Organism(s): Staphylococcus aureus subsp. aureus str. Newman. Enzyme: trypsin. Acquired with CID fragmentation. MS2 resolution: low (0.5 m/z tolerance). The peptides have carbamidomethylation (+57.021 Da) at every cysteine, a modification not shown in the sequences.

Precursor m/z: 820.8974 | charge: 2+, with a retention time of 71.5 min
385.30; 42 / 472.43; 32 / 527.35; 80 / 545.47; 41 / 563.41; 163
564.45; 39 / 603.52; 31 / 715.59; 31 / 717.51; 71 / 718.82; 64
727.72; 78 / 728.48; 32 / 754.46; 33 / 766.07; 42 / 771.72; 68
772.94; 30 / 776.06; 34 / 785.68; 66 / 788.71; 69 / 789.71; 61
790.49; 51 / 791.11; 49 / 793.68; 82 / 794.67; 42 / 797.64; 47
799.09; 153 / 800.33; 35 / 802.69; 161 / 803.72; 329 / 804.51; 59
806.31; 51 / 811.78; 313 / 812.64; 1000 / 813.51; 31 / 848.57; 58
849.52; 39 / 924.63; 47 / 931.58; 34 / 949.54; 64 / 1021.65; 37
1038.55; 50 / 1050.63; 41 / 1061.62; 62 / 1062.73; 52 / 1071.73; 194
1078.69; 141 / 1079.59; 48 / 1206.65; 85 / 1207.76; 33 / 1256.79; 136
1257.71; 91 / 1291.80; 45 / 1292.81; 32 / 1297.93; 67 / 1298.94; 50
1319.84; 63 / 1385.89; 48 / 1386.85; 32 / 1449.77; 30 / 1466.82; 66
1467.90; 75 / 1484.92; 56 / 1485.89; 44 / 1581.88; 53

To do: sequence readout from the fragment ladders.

The precursor has m/z 820.8974 and charge 2+, which gives a neutral mass of 1639.780 Da.

y series | from C-terminus | start H2O + H+ (19.018):
y ion 563.41: +544.39 = unidentified residues
y ion 793.68: +230.27 = a gap consistent with D + D, or E + T, or M + V
y ion 924.63: +130.95 = M
y ion 1038.55: +113.92 = N
y ion 1256.79: +218.24 = a gap consistent with A + F, or A + M(+15.99), or M + S
y ion 1385.89: +129.10 = E
y ion 1484.92: +99.03 = V
Interval from the last y ion to the full peptide (MH+): 155.87 = R

b series (read from the N-terminus; start 1.007, a proton):
b ion 385.30: +384.29 = unidentified residues
b ion 472.43: +87.13 = S
b ion 603.52: +131.09 = M
b ion 717.51: +113.99 = N
b ion 848.57: +131.06 = M
b ion 949.54: +100.97 = T
b ion 1078.69: +129.15 = E
b ion 1206.65: +127.96 = K/Q
b ion 1319.84: +113.19 = L/I
End of the b ladder to MH+ - H2O: 302.94 = a gap consistent with F + R, or M(+15.99) + R

Reading, N- to C-terminus: RVESMNMTE(K/Q)L[302.94 Da] (unresolved stretches are given as masses). Read L as L or I.

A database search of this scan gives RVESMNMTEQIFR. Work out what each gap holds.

- FR: calculated 303.170, observed 302.94
The whole peptide comes to 1639.781 Da, against 1639.780 measured.

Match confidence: 99%
Fragment ions: 811.78 (precursor-H2O^2+); 563.41 (y4); 1078.69 (b9); 1256.79 (y10); 1257.71 (y10 iso1); 1206.65 (b10); 793.68 (y6); 1467.90 (y12-NH3); 717.51 (b6); 949.54 (b8); 1319.84 (b11); 1061.62 (b9-NH3); 848.57 (b7); 1484.92 (y12); 1062.73 (b9-NH3 iso1); 1038.55 (y8); 1079.59 (b9 iso1); 1385.89 (y11); 924.63 (y7); 1291.80 (a11); 1485.89 (y12 iso1); 385.30 (b3); 794.67 (y6 iso1); 1050.63 (a9); 545.47 (y4-H2O); 564.45 (y4 iso1); 849.52 (b7 iso1); 1021.65 (y8-NH3); 931.58 (b8-H2O); 1207.76 (b10 iso1); 1386.85 (y11 iso1); 472.43 (b4); 603.52 (b5); 1449.77 (b12-NH3)